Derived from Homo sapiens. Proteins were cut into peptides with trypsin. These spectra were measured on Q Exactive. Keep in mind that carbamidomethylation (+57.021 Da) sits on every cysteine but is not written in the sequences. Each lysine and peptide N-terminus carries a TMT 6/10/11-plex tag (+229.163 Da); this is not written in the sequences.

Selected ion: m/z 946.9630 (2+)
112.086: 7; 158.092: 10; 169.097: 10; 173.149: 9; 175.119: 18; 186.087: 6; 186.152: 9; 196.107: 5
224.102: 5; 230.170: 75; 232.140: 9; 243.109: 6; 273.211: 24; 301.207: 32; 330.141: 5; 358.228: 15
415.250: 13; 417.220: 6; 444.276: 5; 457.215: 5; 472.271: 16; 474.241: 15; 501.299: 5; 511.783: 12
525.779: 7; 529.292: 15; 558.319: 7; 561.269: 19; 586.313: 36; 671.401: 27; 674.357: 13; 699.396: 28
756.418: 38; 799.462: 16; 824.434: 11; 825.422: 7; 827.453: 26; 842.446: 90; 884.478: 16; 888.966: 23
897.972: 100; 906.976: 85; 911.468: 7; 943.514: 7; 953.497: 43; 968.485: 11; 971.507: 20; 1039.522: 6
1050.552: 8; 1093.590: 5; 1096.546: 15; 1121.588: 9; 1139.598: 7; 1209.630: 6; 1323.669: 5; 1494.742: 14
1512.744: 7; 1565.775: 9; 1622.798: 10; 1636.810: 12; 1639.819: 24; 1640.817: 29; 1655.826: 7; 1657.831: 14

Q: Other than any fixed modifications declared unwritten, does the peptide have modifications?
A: The answer is yes: phosphorylation on S11.

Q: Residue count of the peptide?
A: Number of residues: 20.

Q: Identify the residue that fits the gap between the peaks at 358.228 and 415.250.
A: The two peaks differ by 57.022; this matches glycine (G), residue mass 57.021.

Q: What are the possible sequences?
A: AGGGGGLGAGS[Phospho]PALSGGQGR (99%)

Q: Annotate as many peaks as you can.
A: 897.972 p-H3PO4 2+, 842.446 y9, 230.170 tag ion, 953.497 b11-H3PO4, 756.418 b8, 586.313 b6, 301.207 b1, 699.396 b7, 671.401 a7, 827.453 b9, 273.211 a1, 561.269 y6, 175.119 y1, 884.478 b10, 799.462 a9, 472.271 b4, 1096.546 y13-H3PO4, 474.241 y5, 358.228 b2, 529.292 b5, 1494.742 y19-H3PO4, 674.357 y7, 415.250 b3, 824.434 y9-H2O, 968.485 y11-H3PO4, 158.092 y1-NH3, 169.097 int(PA), 232.140 y2, 1121.588 b13-H3PO4, 1050.552 b12-H3PO4, 825.422 y9-NH3, 112.086 R-NH3 immonium, 911.468 y10-H3PO4, 558.319 a6, 186.087 int(GQ), 1209.630 y14-H3PO4, 417.220 y4, 243.109 int(GGQ), 1039.522 y12-H3PO4, 330.141 int(SGGQ), 501.299 a5, 1323.669 y16-H3PO4, 444.276 a4, 457.215 y5-NH3

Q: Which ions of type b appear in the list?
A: b1, b2, b3, b4, b5, b6, b7, b8, b9 and b10.

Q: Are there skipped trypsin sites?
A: No site was missed.

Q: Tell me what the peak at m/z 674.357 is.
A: The ion y7 gives the peak at m/z 674.357; it corresponds to the last 7 residues (LSGGQGR), charge 1+.